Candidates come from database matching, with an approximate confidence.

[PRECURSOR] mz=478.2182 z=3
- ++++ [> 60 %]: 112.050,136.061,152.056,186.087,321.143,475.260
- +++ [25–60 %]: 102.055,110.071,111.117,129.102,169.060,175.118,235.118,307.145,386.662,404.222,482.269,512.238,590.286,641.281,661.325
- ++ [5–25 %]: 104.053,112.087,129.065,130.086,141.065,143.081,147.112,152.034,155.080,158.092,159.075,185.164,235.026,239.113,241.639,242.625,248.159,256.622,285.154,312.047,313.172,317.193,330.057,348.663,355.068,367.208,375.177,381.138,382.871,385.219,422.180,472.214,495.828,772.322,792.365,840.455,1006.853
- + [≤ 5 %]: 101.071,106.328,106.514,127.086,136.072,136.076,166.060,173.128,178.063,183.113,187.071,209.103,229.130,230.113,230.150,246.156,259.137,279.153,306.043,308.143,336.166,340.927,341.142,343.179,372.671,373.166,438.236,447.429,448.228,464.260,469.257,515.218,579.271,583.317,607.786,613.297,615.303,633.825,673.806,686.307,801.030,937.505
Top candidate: SMRHEMADASAAR (99%)
PTMs: none; Bond coverage: 11 of 12; Protein match: Polyisoprenylphosphate hexose-1-phosphotransferase hfsE (hfsE, A0A0H3CAU6); Location: 361-373; Order taken from the database: S1-M2
Annotation: 102.055 imm E; 104.053 imm M; 110.071 imm H; 112.087 imm R-NH3; 158.092 y1-NH3; 175.118 y1; 229.130 y2-NH3; 230.113 int(ASA); 246.156 y2; 256.622 b4++; 317.193 y3; 321.143 b5++; 375.177 b3; 386.662 b6++; 404.222 y4; 422.180 b7++; 472.214 p-H2O+++; 475.260 y5; 512.238 b4; 515.218 b9++; 590.286 y6; 607.786 y11++; 641.281 b5; 661.325 y7; 772.322 b6; 792.365 y8

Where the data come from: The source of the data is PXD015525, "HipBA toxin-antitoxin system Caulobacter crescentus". Sample organism: Caulobacter vibrioides NA1000. Enzymatic digestion was performed using trypsin. Instrument = Q Exactive; fragmentation = HCD.